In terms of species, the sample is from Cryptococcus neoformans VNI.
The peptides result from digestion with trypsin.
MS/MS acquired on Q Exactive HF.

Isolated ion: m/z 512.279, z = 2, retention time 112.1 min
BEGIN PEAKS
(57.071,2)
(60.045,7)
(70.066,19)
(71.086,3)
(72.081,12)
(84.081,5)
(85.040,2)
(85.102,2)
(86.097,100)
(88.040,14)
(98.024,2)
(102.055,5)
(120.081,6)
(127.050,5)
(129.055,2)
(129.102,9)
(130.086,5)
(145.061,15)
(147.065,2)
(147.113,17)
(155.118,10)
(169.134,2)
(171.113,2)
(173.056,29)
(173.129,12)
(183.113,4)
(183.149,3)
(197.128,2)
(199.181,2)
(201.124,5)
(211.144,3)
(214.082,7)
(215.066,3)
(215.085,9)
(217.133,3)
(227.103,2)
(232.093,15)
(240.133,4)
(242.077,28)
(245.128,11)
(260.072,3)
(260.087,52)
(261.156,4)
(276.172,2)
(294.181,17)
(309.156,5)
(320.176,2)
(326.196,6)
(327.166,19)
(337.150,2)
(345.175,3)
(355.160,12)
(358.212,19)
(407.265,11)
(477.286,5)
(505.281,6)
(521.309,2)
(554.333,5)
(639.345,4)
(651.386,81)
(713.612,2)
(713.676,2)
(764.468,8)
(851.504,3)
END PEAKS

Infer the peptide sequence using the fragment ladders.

A neutral mass of 1022.543 Da follows from the precursor at m/z 512.279 with charge 2+.

y ladder, read from the C-terminal end, beginning with water plus a proton (19.018):
y1 147.113: +128.095 = K
y2 294.181: +147.068 = F
y3 407.265: +113.084 = L/I
y4 554.333: +147.068 = F
y5 651.386: +97.053 = P
y6 764.468: +113.082 = L/I
y7 851.504: +87.036 = S
Interval from the last y ion to the full peptide (MH+): 172.05 = perhaps D + G (order unknown)

Series: b; read from: N-terminus; start: a proton (1.007):
b2 173.056: +172.049 = perhaps D + G (order unknown)
b3 260.087: +87.031 = S

That gives (172.049 Da)SLPFLFK; these steps do not settle the rest. L is written for L/I.

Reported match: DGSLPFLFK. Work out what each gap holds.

Gap 172.049 -> DG (172.048)
The peptide's calculated mass is 1022.544 Da.

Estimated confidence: firm
Annotated peaks: 60.045 is imm(S), 70.066 is imm(P), 84.081 is imm(K-NH3), 86.097 is imm(L/I), 88.040 is a1, 120.081 is imm(F), 129.102 is y1-H2O, 130.086 is y1-NH3, 145.061 is a2, 147.113 is y1, 173.056 is b2, 173.129 is internal-SL-CO, 183.113 is internal-SL-H2O, 183.149 is internal-LP-CO, 201.124 is internal-SL, 211.144 is internal-LP, 217.133 is internal-PF-CO, 232.093 is a3, 242.077 is b3-H2O, 245.128 is internal-PF, 260.087 is b3, 276.172 is y2-H2O, 294.181 is y2, 326.196 is y5++, 355.160 is b4-H2O, 358.212 is internal-LPF, 407.265 is y3, 505.281 is internal-PFLF, 554.333 is y4, 651.386 is y5, 764.468 is y6, 851.504 is y7